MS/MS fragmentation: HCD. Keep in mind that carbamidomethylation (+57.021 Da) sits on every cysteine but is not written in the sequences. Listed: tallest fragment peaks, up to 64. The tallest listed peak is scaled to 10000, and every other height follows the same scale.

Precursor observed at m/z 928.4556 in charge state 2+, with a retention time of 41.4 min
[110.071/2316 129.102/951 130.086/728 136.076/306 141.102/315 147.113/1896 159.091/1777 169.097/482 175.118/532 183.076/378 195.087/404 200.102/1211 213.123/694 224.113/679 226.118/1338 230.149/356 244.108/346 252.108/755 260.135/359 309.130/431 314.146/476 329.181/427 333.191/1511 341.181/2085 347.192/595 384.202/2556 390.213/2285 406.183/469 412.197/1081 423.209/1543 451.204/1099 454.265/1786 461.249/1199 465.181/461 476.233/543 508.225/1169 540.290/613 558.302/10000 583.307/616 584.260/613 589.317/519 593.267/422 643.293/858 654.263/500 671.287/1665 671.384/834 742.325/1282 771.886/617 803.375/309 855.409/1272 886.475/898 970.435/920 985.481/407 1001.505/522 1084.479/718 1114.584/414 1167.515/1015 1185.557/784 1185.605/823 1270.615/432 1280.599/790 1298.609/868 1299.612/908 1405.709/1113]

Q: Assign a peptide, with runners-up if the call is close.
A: AQNHGYALDNTLPAGWK
Posterior probability: 99%

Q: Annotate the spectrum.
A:
  558.302 y5
  110.071 immonium H
  390.213 y3
  147.113 y1
  159.091 immonium W
  671.287 b6
  423.209 a4
  333.191 y2
  226.118 internal PAG
  742.325 b7
  855.409 b8
  200.102 b2
  461.249 y4
  508.225 b5
  1405.709 y13
  451.204 b4
  412.197 internal PAGW
  1167.515 b11-18
  129.102 y1-18
  970.435 b9
  1299.612 b12 13C
  886.475 y8
  1298.609 b12
  643.293 a6
  671.384 y6
  1280.599 b12-18
  252.108 internal NH
  130.086 y1-17
  1084.479 b10
  224.113 internal NH-28
  771.886 y14^2
  584.260 b11-18^2
  1001.505 y9
  654.263 b6-17
  169.097 internal PA
  314.146 b3
  1270.615 a12
  309.130 internal NHG
  329.181 internal NTL
  593.267 b11^2
  1114.584 y10
  195.087 internal HG
  183.076 b2-17
  244.108 internal GW
  141.102 internal PA-28
  136.076 immonium Y

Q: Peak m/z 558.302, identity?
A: Peak at m/z 558.302, assigned y5: the last 5 residues (PAGWK), charge 1+.